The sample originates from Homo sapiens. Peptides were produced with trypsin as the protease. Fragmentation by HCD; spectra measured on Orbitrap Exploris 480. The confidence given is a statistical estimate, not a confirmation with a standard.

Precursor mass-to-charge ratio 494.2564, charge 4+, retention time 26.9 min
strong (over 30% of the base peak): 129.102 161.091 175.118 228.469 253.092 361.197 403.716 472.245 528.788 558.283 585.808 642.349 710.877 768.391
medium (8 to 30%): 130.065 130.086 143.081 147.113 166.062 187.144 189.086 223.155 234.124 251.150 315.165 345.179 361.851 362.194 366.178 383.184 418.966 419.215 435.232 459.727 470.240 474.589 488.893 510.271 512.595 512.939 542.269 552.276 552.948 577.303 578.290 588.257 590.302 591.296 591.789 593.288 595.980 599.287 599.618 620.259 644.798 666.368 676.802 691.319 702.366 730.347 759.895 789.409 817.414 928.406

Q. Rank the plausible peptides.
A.
1) STLHDHLNLHSGARPYR: high

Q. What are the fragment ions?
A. 175.118 -> y1, 435.232 -> y3, 403.716 -> y7++, 472.245 -> y8++, 315.165 -> y8+++, 528.788 -> y9++, 585.808 -> y10++, 642.349 -> y11++, 710.877 -> y12++, 768.391 -> y13++, 512.595 -> y13+++, 558.283 -> y14+++, 418.966 -> y14++++, 595.980 -> y15+++, 189.086 -> b2, 691.319 -> b6, 459.727 -> b8++, 419.215 -> b11+++, 702.366 -> y6-NH3, 789.409 -> y7-NH3, 577.303 -> y10-NH3++, 161.091 -> a2, 223.155 -> internal LH-CO, 251.150 -> internal LH, 253.092 -> internal HD, 366.178 -> internal LHD